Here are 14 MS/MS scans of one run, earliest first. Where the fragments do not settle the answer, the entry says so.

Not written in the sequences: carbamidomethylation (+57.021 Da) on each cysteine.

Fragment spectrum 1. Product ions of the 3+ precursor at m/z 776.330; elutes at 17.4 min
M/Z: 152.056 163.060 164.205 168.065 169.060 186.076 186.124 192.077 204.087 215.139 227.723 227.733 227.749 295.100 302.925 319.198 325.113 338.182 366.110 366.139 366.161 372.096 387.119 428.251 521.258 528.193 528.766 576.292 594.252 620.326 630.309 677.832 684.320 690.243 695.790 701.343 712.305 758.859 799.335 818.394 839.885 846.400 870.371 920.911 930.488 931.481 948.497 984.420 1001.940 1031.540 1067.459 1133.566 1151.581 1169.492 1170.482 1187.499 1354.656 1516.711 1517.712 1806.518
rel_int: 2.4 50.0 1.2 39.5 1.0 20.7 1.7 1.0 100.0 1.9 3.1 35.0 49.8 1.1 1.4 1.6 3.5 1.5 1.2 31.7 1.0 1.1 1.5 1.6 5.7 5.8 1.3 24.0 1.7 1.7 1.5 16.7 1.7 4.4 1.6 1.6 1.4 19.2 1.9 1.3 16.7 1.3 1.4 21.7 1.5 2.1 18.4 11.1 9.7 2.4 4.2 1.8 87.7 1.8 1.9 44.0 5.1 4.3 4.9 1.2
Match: ITN[Glycan:HexNAc2Hex6]VSDATK [fairly confident, 90%]
Molecular formula: C91H155N13O56; Order not fixed by the main ion series: I1-T2, S5-D6, T8-K9
Fragment ions: 319.198 y3, 521.258 y5, 620.326 y6, 215.139 b2, 428.251 b4, 630.309 b6, 701.343 b7, 818.394 y8-NH3, 684.320 b7-NH3, 168.065 ox HexNAc-2H2O, 186.076 ox HexNAc-H2O, 204.087 ox HexNAc, 366.139 ox HexHexNAc, 528.193 ox Hex2HexNAc, 576.292 Y1 2+, 677.832 Y2 2+, 758.859 Y3 2+, 839.885 Y4 2+, 920.911 Y5 2+, 948.497 Y0, 1151.581 Y1, 1354.656 Y2, 1516.711 Y3, 1517.712 Y3 M+1

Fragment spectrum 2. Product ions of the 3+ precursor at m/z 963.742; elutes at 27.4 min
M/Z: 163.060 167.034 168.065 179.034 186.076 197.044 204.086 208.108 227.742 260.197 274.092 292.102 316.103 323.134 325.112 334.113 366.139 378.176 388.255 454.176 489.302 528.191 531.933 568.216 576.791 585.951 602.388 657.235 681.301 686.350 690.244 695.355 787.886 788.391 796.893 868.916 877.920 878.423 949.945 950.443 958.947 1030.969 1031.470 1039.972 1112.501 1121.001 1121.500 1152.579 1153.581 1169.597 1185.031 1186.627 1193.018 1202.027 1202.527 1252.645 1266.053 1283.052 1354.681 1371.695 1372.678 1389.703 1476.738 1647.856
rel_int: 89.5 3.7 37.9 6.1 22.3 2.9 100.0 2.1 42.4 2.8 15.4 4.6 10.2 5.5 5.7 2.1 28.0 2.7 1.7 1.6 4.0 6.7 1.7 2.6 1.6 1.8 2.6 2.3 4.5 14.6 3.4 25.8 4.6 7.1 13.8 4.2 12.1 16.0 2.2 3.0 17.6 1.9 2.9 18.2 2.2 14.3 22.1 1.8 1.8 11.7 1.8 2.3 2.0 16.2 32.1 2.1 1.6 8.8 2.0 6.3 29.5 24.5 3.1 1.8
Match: QPNMNLTQLK plus an N-glycan near 1703 Da; its composition is open [fairly confident, 90%]
Fragment ions: 260.197 y2, 388.255 y3, 489.302 y4, 602.388 y5, 208.108 b2-H2O, 323.134 b3-NH3, 454.176 b4-NH3, 568.216 b5-NH3, 681.301 b6-NH3, 168.065 ox HexNAc-2H2O, 186.076 ox HexNAc-H2O, 204.086 ox HexNAc, 366.139 ox HexHexNAc, 528.191 ox Hex2HexNAc, 695.355 Y1 2+, 796.893 Y2 2+, 877.920 Y3 2+, 958.947 Y4 2+, 1039.972 Y5 2+, 1186.627 Y0, 1389.703 Y1, 878.423 Y3 2+ M+1

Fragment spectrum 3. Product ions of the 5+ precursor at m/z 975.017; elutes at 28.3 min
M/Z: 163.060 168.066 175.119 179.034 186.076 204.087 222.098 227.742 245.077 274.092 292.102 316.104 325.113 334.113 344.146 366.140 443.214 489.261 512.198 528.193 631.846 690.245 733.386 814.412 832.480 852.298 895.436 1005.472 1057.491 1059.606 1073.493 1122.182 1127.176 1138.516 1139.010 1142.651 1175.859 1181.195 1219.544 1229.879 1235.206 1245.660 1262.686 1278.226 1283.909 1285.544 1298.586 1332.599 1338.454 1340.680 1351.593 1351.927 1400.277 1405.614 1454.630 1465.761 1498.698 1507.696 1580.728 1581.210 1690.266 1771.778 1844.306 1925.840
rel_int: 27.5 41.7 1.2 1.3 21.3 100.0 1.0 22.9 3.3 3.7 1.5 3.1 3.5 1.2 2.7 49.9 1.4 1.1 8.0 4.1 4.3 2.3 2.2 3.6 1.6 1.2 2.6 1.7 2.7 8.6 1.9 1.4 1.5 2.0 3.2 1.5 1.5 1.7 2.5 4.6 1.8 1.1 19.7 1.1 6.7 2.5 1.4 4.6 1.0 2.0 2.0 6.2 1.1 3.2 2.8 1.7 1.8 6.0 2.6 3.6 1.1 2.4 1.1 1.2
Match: EDVVFTCQVEHDSQPAITEN[Glycan:HexNAc4Hex5Fuc1NeuAc1]HTVR [fairly confident, 90%]
Molecular formula: C197H312N40O100S; Order not fixed by the main ion series: E1-D2, F5-V23
Fragment ions: 175.119 y1, 245.077 b2, 344.146 b3, 443.214 b4, 168.066 ox HexNAc-2H2O, 186.076 ox HexNAc-H2O, 204.087 ox HexNAc, 274.092 ox NeuAc-H2O, 292.102 ox NeuAc, 366.140 ox HexHexNAc, 512.198 ox HexHexNAcFuc, 528.193 ox Hex2HexNAc, 1005.472 Y1 3+, 1127.176 Y3 3+, 1181.195 Y4 3+, 1235.206 Y5 3+, 1507.696 Y1 2+, 1580.728 Y1+Fuc 2+, 1690.266 Y3 2+

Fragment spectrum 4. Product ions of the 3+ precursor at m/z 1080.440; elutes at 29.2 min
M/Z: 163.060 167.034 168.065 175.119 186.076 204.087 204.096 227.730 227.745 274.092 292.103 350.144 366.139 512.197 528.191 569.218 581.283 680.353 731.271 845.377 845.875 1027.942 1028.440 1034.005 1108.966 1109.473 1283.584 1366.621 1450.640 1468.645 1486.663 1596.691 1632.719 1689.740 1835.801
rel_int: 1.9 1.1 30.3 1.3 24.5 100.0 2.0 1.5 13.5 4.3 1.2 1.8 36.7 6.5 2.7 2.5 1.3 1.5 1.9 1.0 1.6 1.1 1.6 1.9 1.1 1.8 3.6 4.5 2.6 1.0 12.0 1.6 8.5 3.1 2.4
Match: NATGMEVGWYR, glycosylated (about 1956 Da of glycan, composition uncertain) [fairly confident, 90%]
Fragment ions: 175.119 y1, 581.283 y4, 680.353 y5, 1109.473 b10, 168.065 ox HexNAc-2H2O, 186.076 ox HexNAc-H2O, 204.087 ox HexNAc, 366.139 ox HexHexNAc, 512.197 ox HexHexNAcFuc, 528.191 ox Hex2HexNAc, 845.377 Y2 2+, 1283.584 Y0, 1486.663 Y1, 1632.719 Y1+Fuc, 1689.740 Y2, 1835.801 Y2+Fuc, 845.875 Y2 2+ M+1

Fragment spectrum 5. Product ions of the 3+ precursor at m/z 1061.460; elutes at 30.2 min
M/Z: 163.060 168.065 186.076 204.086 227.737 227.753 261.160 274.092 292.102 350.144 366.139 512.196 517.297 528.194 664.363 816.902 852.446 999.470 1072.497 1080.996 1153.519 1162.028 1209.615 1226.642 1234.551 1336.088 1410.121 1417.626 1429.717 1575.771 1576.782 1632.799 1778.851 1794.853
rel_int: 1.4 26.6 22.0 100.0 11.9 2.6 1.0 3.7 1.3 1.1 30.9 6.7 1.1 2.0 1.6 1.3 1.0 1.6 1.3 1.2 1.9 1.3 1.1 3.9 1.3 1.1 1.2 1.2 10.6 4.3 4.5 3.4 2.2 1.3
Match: FINSTFLEQK, glycosylated (about 1956 Da of glycan, composition uncertain) [fairly confident, 90%]
Fragment ions: 517.297 y4, 664.363 y5, 852.446 y7, 261.160 b2, 168.065 ox HexNAc-2H2O, 186.076 ox HexNAc-H2O, 204.086 ox HexNAc, 366.139 ox HexHexNAc, 512.196 ox HexHexNAcFuc, 528.194 ox Hex2HexNAc, 816.902 Y2 2+, 1226.642 Y0, 1429.717 Y1, 1575.771 Y1+Fuc, 1632.799 Y2, 1778.851 Y2+Fuc, 1794.853 Y3, 1576.782 Y1+Fuc M+1

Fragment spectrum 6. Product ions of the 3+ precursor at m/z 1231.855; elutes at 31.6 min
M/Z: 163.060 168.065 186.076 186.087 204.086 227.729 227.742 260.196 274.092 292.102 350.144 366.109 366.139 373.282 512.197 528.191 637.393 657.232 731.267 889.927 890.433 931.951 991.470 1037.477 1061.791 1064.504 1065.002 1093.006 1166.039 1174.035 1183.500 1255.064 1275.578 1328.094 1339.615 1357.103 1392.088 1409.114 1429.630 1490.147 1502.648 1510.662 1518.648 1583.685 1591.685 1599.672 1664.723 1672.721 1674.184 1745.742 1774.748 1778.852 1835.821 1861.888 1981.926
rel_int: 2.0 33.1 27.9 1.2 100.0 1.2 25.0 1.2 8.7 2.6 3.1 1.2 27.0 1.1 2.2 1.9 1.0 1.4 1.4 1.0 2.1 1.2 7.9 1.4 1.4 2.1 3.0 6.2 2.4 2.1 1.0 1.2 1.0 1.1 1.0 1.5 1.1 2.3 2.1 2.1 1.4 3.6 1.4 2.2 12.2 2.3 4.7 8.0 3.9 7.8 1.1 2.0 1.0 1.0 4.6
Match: WSCDHTQNITYLLK with an N-glycan of about 1915 Da, composition not settled [fairly confident, 90%]
Fragment ions: 260.196 y2, 373.282 y3, 637.393 y5, 1502.648 b12-NH3, 168.065 ox HexNAc-2H2O, 186.076 ox HexNAc-H2O, 204.086 ox HexNAc, 366.139 ox HexHexNAc, 512.197 ox HexHexNAcFuc, 528.191 ox Hex2HexNAc, 889.927 Y0 2+, 991.470 Y1 2+, 1064.504 Y1+Fuc 2+, 1093.006 Y2 2+, 1166.039 Y2+Fuc 2+, 1174.035 Y3 2+, 1255.064 Y4 2+, 1778.852 Y0, 1981.926 Y1, 890.433 Y0 2+ M+1, 1065.002 Y1+Fuc 2+ M+1

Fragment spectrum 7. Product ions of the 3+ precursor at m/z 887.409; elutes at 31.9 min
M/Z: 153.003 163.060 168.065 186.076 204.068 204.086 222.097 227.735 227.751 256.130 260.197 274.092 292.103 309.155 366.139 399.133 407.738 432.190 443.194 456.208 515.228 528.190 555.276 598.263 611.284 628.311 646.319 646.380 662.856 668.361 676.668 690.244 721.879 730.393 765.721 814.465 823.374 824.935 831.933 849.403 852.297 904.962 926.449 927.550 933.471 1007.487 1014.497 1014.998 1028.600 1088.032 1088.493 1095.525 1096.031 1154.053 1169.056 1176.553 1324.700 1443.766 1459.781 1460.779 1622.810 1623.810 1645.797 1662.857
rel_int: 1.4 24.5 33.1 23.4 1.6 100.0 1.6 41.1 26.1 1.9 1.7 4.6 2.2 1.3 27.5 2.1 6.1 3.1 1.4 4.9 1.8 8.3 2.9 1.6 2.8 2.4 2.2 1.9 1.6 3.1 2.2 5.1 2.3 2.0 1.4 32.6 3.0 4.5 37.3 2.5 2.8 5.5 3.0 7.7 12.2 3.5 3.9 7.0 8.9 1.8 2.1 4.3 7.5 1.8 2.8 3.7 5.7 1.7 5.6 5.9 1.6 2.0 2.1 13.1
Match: VSNMTLPASAEVLK, glycosylated (about 1200 Da of glycan, composition uncertain) [fairly confident, 90%]
Fragment ions: 260.197 y2, 646.380 y6, 814.465 y8, 407.738 y8 2+, 927.550 y9, 1028.600 y10, 432.190 b4, 646.319 b6, 515.228 b5-H2O, 628.311 b6-H2O, 168.065 ox HexNAc-2H2O, 186.076 ox HexNAc-H2O, 204.086 ox HexNAc, 366.139 ox HexHexNAc, 528.190 ox Hex2HexNAc, 676.668 Y3 3+, 730.393 Y0 2+, 831.933 Y1 2+, 904.962 Y1+Fuc 2+, 933.471 Y2 2+, 1014.497 Y3 2+, 1095.525 Y4 2+, 1176.553 Y5 2+, 1459.781 Y0, 1662.857 Y1, 256.130 PAS internal, 456.208 PASAE internal, 555.276 PASAEV internal, 1014.998 Y3 2+ M+1, 1096.031 Y4 2+ M+1, 1460.779 Y0 M+1

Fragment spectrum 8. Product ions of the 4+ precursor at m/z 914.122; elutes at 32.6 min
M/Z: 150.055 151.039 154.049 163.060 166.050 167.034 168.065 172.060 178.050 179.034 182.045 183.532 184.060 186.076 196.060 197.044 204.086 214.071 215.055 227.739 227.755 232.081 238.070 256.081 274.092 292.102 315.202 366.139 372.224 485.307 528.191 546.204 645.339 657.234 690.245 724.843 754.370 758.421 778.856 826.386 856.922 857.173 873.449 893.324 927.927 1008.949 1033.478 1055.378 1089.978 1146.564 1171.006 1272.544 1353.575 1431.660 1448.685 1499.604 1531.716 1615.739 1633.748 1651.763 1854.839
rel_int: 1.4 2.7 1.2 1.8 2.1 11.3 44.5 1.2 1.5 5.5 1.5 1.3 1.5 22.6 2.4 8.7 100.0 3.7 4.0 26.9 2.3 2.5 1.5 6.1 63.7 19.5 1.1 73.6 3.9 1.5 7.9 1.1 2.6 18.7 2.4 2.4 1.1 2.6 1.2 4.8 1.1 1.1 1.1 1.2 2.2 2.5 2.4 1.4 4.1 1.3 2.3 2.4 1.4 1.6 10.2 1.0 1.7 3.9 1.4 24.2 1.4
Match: N[Glycan:HexNAc4Hex5NeuAc2]STLCDLCIGPAK [fairly confident, 90%]
Molecular formula: C143H237N23O82S2; Order not fixed by the main ion series: N1-T3, P11-K13
Fragment ions: 315.202 y3, 372.224 y4, 485.307 y5, 645.339 y6, 758.421 y7, 873.449 y8, 1033.478 y9, 1146.564 y10, 168.065 ox HexNAc-2H2O, 186.076 ox HexNAc-H2O, 204.086 ox HexNAc, 274.092 ox NeuAc-H2O, 292.102 ox NeuAc, 366.139 ox HexHexNAc, 528.191 ox Hex2HexNAc, 657.234 ox HexHexNAcNeuAc, 724.843 Y0 2+, 826.386 Y1 2+, 927.927 Y2 2+, 1008.949 Y3 2+, 1089.978 Y4 2+, 1171.006 Y5 2+, 1448.685 Y0, 1651.763 Y1, 1854.839 Y2

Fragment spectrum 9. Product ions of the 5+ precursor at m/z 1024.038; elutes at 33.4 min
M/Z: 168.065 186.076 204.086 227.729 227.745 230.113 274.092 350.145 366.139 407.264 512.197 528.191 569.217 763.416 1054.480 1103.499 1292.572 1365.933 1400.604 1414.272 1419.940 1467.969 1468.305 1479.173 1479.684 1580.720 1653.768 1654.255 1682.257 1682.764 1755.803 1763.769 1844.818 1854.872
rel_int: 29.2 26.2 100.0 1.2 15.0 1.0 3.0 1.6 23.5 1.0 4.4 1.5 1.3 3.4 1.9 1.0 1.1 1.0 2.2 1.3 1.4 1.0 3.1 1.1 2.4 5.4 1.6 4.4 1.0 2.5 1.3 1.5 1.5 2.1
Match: unknown

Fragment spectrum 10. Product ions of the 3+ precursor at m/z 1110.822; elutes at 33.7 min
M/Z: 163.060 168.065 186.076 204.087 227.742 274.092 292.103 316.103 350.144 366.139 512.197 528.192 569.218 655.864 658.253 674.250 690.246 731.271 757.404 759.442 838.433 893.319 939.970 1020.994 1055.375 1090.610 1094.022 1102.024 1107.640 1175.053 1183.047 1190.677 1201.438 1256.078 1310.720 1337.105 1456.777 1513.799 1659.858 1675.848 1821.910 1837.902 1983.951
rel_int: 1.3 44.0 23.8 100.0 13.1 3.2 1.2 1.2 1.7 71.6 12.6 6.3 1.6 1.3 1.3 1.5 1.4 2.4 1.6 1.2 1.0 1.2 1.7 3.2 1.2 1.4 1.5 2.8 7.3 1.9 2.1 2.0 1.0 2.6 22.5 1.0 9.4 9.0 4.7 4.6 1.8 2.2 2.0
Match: no confident match

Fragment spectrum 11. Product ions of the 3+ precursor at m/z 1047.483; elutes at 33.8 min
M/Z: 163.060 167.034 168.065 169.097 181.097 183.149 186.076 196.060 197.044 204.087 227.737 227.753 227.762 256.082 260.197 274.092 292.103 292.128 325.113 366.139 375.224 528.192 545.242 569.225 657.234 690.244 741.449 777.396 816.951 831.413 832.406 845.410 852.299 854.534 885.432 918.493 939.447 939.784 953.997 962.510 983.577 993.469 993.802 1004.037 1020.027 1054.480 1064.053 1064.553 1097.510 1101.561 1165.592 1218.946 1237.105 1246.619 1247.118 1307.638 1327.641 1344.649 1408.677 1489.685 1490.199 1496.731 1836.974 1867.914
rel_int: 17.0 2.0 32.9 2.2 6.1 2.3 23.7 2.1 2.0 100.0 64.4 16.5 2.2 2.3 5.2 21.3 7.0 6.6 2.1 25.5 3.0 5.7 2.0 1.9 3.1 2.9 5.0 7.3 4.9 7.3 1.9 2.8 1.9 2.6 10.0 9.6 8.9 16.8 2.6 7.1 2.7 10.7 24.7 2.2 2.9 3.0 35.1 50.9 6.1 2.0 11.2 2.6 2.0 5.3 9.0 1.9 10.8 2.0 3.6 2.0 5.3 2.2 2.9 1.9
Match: YQPINSTHELGPLVDLK carrying about 1216 Da of N-glycan of unsettled composition [fairly confident, 90%]
Fragment ions: 260.197 y2, 375.224 y3, 741.449 y7, 854.534 y8, 983.577 y9, 816.951 y15 2+, 292.128 b2, 168.065 ox HexNAc-2H2O, 186.076 ox HexNAc-H2O, 204.087 ox HexNAc, 366.139 ox HexHexNAc, 528.192 ox Hex2HexNAc, 777.396 Y2 3+, 831.413 Y3 3+, 885.432 Y4 3+, 939.447 Y5 3+, 962.510 Y0 2+, 1064.053 Y1 2+, 1165.592 Y2 2+, 1246.619 Y3 2+, 1327.641 Y4 2+, 1408.677 Y5 2+, 939.784 Y5 3+ M+1, 1064.553 Y1 2+ M+1, 1247.118 Y3 2+ M+1

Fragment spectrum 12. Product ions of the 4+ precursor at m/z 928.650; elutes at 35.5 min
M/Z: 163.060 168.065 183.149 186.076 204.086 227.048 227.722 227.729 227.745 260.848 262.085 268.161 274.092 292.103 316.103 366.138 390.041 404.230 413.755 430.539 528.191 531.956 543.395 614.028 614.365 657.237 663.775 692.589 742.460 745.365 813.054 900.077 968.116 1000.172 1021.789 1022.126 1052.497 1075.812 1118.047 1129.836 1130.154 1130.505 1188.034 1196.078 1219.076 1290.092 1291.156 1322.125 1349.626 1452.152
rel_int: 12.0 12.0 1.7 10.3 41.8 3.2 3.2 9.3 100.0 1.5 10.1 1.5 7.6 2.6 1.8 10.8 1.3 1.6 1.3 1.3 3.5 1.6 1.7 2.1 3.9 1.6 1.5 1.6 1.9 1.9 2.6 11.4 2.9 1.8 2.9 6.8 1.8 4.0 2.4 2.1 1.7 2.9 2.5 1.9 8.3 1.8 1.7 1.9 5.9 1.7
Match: TCPLDEFQCNNTLCKPLAWK, glycosylated (about 1216 Da of glycan, composition uncertain) [fairly confident, 90%]
Fragment ions: 404.230 y3, 614.365 y5, 742.460 y6, 745.365 y18 3+, 262.085 b2, 168.065 ox HexNAc-2H2O, 186.076 ox HexNAc-H2O, 204.086 ox HexNAc, 366.138 ox HexHexNAc, 528.191 ox Hex2HexNAc, 900.077 Y1 3+, 1021.789 Y3 3+, 1075.812 Y4 3+, 1129.836 Y5 3+, 1349.626 Y1 2+, 1022.126 Y3 3+ M+1

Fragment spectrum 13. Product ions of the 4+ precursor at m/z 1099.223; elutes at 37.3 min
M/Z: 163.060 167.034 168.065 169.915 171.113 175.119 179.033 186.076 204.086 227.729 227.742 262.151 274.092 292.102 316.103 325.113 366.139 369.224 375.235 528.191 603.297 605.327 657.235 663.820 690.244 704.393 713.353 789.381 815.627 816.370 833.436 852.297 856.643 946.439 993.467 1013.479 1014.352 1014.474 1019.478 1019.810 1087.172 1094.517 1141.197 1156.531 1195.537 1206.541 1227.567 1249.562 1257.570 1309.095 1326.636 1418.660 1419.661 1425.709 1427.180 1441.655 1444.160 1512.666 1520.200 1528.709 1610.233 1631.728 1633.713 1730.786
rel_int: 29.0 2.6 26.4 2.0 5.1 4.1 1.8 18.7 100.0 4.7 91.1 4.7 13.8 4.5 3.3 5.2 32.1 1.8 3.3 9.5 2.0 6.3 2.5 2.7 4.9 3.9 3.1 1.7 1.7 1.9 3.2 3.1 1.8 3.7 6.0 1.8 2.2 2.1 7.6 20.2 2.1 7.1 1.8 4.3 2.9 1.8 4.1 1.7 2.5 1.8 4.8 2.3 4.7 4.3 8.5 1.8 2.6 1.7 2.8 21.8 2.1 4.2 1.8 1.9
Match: GIASLTMDTHEAVVGNYTCEVTELSR carrying about 1541 Da of N-glycan of unsettled composition [fairly confident, 90%]
Fragment ions: 175.119 y1, 262.151 y2, 375.235 y3, 605.327 y5, 704.393 y6, 833.436 y7, 993.467 y8, 1094.517 y9, 1257.570 y10, 1206.541 y21 2+, 171.113 b2, 789.381 b8, 1156.531 b11, 1227.567 b12, 1326.636 b13, 663.820 b13 2+, 1425.709 b14, 713.353 b14 2+, 168.065 ox HexNAc-2H2O, 186.076 ox HexNAc-H2O, 204.086 ox HexNAc, 366.139 ox HexHexNAc, 528.191 ox Hex2HexNAc, 815.627 Y2 4+, 1019.478 Y1 3+, 1087.172 Y2 3+, 1141.197 Y3 3+, 1427.180 Y0 2+, 1528.709 Y1 2+, 1019.810 Y1 3+ M+1

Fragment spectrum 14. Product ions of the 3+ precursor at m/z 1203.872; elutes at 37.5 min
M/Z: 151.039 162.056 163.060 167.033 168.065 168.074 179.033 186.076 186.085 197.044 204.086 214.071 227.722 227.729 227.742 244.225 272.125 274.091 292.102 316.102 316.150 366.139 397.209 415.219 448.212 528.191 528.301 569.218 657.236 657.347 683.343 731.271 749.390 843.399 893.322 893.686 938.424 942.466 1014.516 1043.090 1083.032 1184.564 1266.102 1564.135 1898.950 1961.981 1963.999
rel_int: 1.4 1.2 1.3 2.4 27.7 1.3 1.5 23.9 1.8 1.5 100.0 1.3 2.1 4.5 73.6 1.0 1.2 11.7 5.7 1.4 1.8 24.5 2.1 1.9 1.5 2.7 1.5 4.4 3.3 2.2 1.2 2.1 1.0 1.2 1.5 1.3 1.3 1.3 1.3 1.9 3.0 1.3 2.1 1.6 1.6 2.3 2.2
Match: DVTVIEGEVATISCQVNK, glycosylated (about 1648 Da of glycan, composition uncertain) [fairly confident, 90%]
Fragment ions: 316.150 b3, 415.219 b4, 528.301 b5, 657.347 b6, 843.399 b8, 942.466 b9, 397.209 b4-H2O, 168.065 ox HexNAc-2H2O, 186.076 ox HexNAc-H2O, 204.086 ox HexNAc, 366.139 ox HexHexNAc, 528.191 ox Hex2HexNAc, 1083.032 Y1 2+, 1184.564 Y2 2+, 1961.981 Y0

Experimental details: Peptides were generated by digestion with trypsin. Tandem mass spectra were obtained by HCD.